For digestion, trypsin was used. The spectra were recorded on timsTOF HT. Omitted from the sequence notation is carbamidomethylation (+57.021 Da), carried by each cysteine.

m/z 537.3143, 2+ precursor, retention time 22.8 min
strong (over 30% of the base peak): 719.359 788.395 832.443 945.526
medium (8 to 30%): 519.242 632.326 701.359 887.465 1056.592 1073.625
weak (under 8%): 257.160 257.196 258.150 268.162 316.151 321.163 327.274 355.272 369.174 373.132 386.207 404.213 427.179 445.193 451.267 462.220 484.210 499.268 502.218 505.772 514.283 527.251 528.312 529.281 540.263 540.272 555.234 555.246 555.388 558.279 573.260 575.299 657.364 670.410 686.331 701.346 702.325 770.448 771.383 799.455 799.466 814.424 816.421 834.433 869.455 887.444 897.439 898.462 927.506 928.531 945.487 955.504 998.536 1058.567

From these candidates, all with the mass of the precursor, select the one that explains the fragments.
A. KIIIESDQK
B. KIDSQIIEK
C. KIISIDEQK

KIISIDEQK, labeled C. Compare the matched b and y ions: 6 for A, 3 for B and 11 for C.

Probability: 99%
Peaks accounted for: 257.160 (y_2-H2O) | 316.151 (int(SID)) | 327.274 (a_3) | 355.272 (b_3) | 386.207 (y_3-H2O) | 404.213 (y_3) | 445.193 (int(SIDE)) | 502.218 (y_4-NH3) | 519.242 (y_4) | 528.312 (p-H2O^2+) | 555.388 (b_5) | 632.326 (y_5) | 670.410 (b_6) | 701.346 (y_6-H2O) | 702.325 (y_6-NH3) | 719.359 (y_6) | 799.455 (b_7) | 814.424 (y_7-H2O) | 832.443 (y_7) | 927.506 (b_8) | 945.526 (y_8) | 1073.625 (p)